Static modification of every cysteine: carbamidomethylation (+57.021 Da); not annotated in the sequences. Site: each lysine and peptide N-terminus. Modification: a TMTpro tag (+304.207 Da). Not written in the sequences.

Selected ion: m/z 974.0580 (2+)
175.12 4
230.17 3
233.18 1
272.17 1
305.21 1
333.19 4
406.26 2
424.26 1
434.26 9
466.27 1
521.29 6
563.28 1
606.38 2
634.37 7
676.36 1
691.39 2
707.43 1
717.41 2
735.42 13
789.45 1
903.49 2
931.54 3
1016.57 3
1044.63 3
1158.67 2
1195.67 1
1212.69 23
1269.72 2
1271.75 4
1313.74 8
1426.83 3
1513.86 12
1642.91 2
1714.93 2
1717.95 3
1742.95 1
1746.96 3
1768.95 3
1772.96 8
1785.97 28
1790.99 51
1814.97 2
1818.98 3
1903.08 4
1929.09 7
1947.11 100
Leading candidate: ESLTPVLNLLTESAR [0.99]
PTMs: only the fixed ones | Elemental formula: C79[13C]7H148N20[15N]2O28 | Intensity explained: 63% | Cleavages seen: 11 of 14 | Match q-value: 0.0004 | Observed mass: 1946.101 Da | Order not shown by the fragments: P5-V6, T11-E12, S13-A14
Annotation: 1947.11: p | 1212.69: y11 | 735.42: b4 | 1513.86: y14 | 434.26: b1 | 1313.74: y12 | 634.37: b3 | 521.29: b2 | 333.19: y3 | 175.12: y1 | 1271.75: b9 | 931.54: b6 | 1426.83: y13 | 1044.63: b7 | 1016.57: y9 | 903.49: y8 | 606.38: a3 | 717.41: b4-H2O | 1158.67: b8 | 406.26: a1 | 563.28: y5 | 789.45: y7 | 424.26: internal-PVLN | 676.36: y6 | 305.21: tag ion | 1195.67: y11-NH3 | 707.43: a4

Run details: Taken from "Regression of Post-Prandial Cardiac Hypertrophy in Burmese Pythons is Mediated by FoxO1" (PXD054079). The analysed material came from Python bivittatus. Recorded for this sample: material: heart ventricle tissue; mixed: pooled feeding timepoints (TMT multiplex). For digestion, trypsin was used. Spectrometer: Q Exactive HF-X. Processing: isotope clusters collapsed and converted to charge 1; other peaks left as measured.